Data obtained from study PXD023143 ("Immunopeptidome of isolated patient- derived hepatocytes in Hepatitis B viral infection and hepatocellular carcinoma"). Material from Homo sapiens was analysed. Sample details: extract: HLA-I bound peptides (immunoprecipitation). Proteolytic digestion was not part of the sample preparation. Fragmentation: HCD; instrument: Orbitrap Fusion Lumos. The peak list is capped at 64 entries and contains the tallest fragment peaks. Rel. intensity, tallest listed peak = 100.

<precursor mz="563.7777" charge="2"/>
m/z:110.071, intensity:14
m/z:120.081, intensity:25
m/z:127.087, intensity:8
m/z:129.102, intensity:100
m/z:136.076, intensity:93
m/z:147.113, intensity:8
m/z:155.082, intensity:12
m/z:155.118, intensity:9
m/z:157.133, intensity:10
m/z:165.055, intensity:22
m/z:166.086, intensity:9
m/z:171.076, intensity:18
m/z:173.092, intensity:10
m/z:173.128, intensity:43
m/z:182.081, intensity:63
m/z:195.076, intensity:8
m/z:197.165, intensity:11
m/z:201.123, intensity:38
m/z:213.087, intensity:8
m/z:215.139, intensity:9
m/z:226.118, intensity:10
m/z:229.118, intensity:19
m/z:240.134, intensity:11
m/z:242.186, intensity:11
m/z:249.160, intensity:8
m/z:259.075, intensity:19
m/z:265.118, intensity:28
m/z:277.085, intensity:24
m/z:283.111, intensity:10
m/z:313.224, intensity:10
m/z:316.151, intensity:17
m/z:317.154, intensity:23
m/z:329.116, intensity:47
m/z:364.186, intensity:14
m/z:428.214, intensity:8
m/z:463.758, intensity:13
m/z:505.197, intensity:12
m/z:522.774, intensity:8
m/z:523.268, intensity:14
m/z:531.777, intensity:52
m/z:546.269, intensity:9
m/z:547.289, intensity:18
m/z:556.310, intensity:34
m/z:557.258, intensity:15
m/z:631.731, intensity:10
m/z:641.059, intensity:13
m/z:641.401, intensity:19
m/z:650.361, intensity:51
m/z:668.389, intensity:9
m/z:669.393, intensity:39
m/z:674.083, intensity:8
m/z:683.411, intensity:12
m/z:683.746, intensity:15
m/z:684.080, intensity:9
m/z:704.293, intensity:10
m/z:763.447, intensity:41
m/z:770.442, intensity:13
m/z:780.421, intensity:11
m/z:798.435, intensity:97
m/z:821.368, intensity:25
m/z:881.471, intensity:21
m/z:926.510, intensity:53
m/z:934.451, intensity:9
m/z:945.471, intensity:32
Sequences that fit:
* KIAQDLEM[Oxidation]Y - 0.99
Mods: oxidation on M8 | Calculated monoisotopic mass: 1125.5376 Da | Precursor error: +2.9 ppm | Backbone bonds with an ion: 6 of 8 | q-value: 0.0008 | Measured neutral mass: 1125.541 Da
Marked peaks: 798.435 = b7; 136.076 = immonium Y; 182.081 = y1; 531.777 = precursor-CH4SO(2+); 329.116 = y2; 669.393 = b6; 556.310 = b5; 945.471 = b8; 265.118 = y2-CH4SO; 821.368 = y7-CH4SO; 881.471 = b8-CH4SO; 641.401 = a6; 770.442 = a7; 505.197 = internal-DLEM[Oxidation]; 242.186 = b2; 780.421 = b7-H2O; 313.224 = b3; 934.451 = y8-CH4SO; 428.214 = internal-IAQD